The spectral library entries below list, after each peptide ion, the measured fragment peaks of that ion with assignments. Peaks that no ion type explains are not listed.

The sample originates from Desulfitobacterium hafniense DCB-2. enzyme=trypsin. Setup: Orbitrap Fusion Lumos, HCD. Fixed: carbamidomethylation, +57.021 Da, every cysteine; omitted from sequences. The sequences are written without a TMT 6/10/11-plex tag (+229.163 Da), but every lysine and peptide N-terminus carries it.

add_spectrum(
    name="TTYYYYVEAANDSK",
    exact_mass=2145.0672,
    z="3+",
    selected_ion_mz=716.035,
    productMz=[102.056, 136.077, 173.093, 201.088, 201.125, 229.120, 230.172, 235.146, 263.141, 299.141, 303.225, 327.136, 331.221, 376.279, 404.274, 414.258, 432.269, 445.301, 463.312, 560.329, 567.339, 577.324, 578.339, 595.334, 675.357, 692.383, 730.403, 746.395, 758.398, 763.421, 817.434, 834.458, 849.398, 893.467, 921.462, 945.488, 946.477, 963.501, 1056.531, 1084.527, 1183.596, 1184.598],
    height=[2, 100, 2, 2, 4, 7, 34, 6, 3, 3, 2, 2, 6, 15, 2, 2, 11, 3, 33, 2, 8, 4, 12, 34, 4, 15, 12, 3, 66, 12, 2, 7, 2, 13, 68, 2, 2, 6, 6, 27, 2, 3],
    assignment=["immonium E", "immonium Y", "EA-CO internal", "EA internal", "VE-CO internal", "VE internal", "whole tag", "YV-CO internal", "YV internal", "YY-CO internal", "a1+", "YY internal", "b1+", "y1+", "a2+", "b2-H2O+", "b2+", "y2-H2O+", "y2+", "y3-H2O+", "a3+", "b3-H2O+", "y3+", "b3+", "y4-NH3+", "y4+", "a4+", "y5-NH3+", "b4+", "y5+", "y6-NH3+", "y6+", "y12-NH3++", "a5+", "b5+", "y7-H2O+", "y7-NH3+", "y7+", "a6+", "b6+", "b7+", "b7+ isotope"]
)
Posterior probability: 99%

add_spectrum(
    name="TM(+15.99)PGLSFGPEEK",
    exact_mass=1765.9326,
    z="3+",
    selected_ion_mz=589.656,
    productMz=[120.082, 155.083, 199.109, 207.114, 227.104, 230.172, 235.109, 284.127, 331.220, 357.208, 366.214, 376.279, 394.725, 414.259, 478.257, 487.313, 505.323, 568.334, 616.355, 632.333, 634.366, 681.418, 717.422, 731.419, 745.418, 768.451, 788.441, 804.458, 814.439, 832.451, 915.518, 935.511, 936.510, 972.543, 1022.540, 1036.540],
    height=[73, 29, 28, 25, 27, 46, 8, 9, 22, 10, 46, 71, 10, 23, 100, 10, 97, 22, 30, 57, 73, 24, 21, 86, 24, 35, 67, 9, 24, 33, 11, 9, 9, 16, 7, 15],
    assignment=["immonium F", "PG internal", "PE-CO internal", "SF-CO internal", "PE internal", "whole tag", "SF internal", "GPE internal", "b1+", "y4-H2O++", "y4++", "y1+", "y5++", "b2-CH4SO+", "b2+", "y2-H2O+", "y2+", "b4-CH4SO+", "y3-H2O+", "b4+", "y3+", "b5-CH4SO+", "a5+", "y4+", "b5+", "b6-CH4SO+", "y5+", "a6+", "b6-H2O+", "b6+", "b7-CH4SO+", "y6+", "y6+ isotope", "b8-CH4SO+", "y7+", "b8+"]
)
Posterior probability: 99%

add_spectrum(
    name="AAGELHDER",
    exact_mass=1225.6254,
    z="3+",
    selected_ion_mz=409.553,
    productMz=[102.056, 110.072, 112.088, 158.094, 175.121, 187.073, 217.084, 223.158, 230.173, 245.079, 251.153, 253.096, 258.111, 269.625, 273.215, 278.630, 286.154, 287.138, 301.211, 304.165, 335.173, 344.254, 364.129, 366.181, 372.249, 382.140, 401.183, 401.276, 402.166, 419.193, 429.271, 462.249, 530.320, 539.227, 556.254, 558.315, 643.405, 669.339, 671.400, 855.405, 926.442],
    height=[8, 62, 2, 6, 35, 2, 6, 3, 15, 4, 5, 18, 1, 1, 10, 36, 6, 6, 25, 100, 2, 7, 4, 2, 29, 3, 1, 6, 4, 40, 66, 1, 55, 4, 26, 85, 7, 6, 9, 3, 3],
    assignment=["immonium E", "immonium H", "immonium R-NH3", "y1-NH3+", "y1+", "GE internal", "DE-CO internal", "LH-CO internal", "whole tag", "DE internal", "LH internal", "HD internal", "AGE internal", "y4-H2O++", "a1+", "y4++", "y2-H2O+", "y2-NH3+", "b1+", "y2+", "y5++", "a2+", "HDE-H2O internal", "LHD internal", "b2+", "HDE internal", "y3-H2O+", "a3+", "y3-NH3+", "y3+", "b3+", "b7++", "a4+", "y4-NH3+", "y4+", "b4+", "a5+", "y5+", "b5+", "y7+", "y8+"]
)
Posterior probability: 99%

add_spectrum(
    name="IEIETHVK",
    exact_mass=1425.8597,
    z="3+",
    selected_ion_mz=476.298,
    productMz=[102.056, 110.072, 209.142, 211.121, 215.141, 221.106, 230.173, 237.137, 239.117, 243.137, 306.709, 315.263, 338.186, 343.258, 357.233, 359.254, 376.280, 412.750, 444.307, 467.769, 470.296, 472.303, 557.393, 585.388, 612.411, 686.437, 713.459, 714.432, 787.486, 797.470, 815.481, 842.503, 952.541],
    height=[7, 82, 11, 5, 3, 2, 34, 7, 12, 2, 25, 10, 2, 18, 6, 2, 100, 2, 9, 3, 2, 78, 11, 42, 18, 14, 8, 70, 11, 24, 38, 3, 2],
    assignment=["immonium E", "immonium H", "HV-CO internal", "TH-CO internal", "EI-CO internal", "TH-H2O internal", "whole tag", "HV internal", "TH internal", "EI internal", "y3++", "a1+", "THV internal", "b1+", "y4++", "y1-NH3+", "y1+", "y5-H2O++", "a2+", "b6-H2O++", "prec-H2O+++", "b2+", "a3+", "b3+", "y3+", "a4+", "y4+", "b4+", "a5+", "b5-H2O+", "b5+", "y5+", "b6+"]
)
Posterior probability: 99%

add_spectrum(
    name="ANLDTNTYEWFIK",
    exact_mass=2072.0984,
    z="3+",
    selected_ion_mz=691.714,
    productMz=[120.082, 136.077, 159.093, 198.089, 216.100, 230.172, 237.125, 265.121, 293.116, 301.210, 376.279, 415.254, 489.364, 500.345, 528.339, 636.434, 643.367, 726.404, 744.415, 822.514, 830.464, 858.459, 931.513, 941.496, 951.557, 959.507, 1122.571, 1251.613],
    height=[16, 50, 71, 7, 6, 68, 8, 7, 7, 6, 100, 20, 74, 7, 17, 58, 63, 6, 26, 27, 5, 38, 8, 26, 13, 29, 9, 25],
    assignment=["immonium F", "immonium Y", "immonium W", "TN-H2O internal", "TN internal", "whole tag", "TY-CO internal", "TY internal", "YE internal", "b1+", "y1+", "b2+", "y2+", "a3+", "b3+", "y3+", "b4+", "b5-H2O+", "b5+", "y4+", "a6+", "b6+", "a7+", "b7-H2O+", "y5+", "b7+", "b8+", "b9+"]
)
Posterior probability: 99%